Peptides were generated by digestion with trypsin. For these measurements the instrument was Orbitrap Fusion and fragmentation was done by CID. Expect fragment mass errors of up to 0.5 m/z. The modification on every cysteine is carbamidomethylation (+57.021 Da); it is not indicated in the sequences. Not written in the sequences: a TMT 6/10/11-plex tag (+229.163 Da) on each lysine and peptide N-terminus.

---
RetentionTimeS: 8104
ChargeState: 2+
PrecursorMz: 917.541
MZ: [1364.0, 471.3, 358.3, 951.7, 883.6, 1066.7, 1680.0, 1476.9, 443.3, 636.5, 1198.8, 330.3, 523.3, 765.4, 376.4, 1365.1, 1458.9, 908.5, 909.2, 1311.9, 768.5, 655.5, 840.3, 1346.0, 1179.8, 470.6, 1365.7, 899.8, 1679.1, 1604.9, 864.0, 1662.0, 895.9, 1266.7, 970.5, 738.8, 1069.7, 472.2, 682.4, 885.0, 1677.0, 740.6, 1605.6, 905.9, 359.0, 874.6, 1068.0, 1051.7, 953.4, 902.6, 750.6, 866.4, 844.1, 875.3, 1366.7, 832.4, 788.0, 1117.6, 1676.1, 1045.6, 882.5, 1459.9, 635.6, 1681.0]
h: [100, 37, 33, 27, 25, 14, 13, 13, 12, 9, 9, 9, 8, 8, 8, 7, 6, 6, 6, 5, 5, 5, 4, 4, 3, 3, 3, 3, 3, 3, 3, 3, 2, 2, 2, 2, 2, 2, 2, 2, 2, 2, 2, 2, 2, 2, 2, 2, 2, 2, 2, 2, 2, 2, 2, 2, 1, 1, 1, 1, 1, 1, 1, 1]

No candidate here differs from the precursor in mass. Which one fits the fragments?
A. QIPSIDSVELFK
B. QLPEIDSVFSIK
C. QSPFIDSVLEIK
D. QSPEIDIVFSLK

The answer is A. Counting the matched b and y ions gives 22 for A, 11 for B, 6 for C and 7 for D.

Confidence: 99%
Identified fragments: 376.4 y1; 523.3 y2; 636.5 y3; 765.4 y4; 951.7 y6; 1066.7 y7; 1179.8 y8; 1266.7 y9; 1364.0 y10; 682.4 y10^2; 1476.9 y11; 358.3 b1; 471.3 b2; 655.5 b4; 768.5 b5; 883.6 b6; 970.5 b7; 1069.7 b8; 1198.8 b9; 1311.9 b10; 1051.7 b8-18; 330.3 a1; 443.3 a2; 740.6 a5; 472.2 b2 iso1; 1365.1 y10 iso1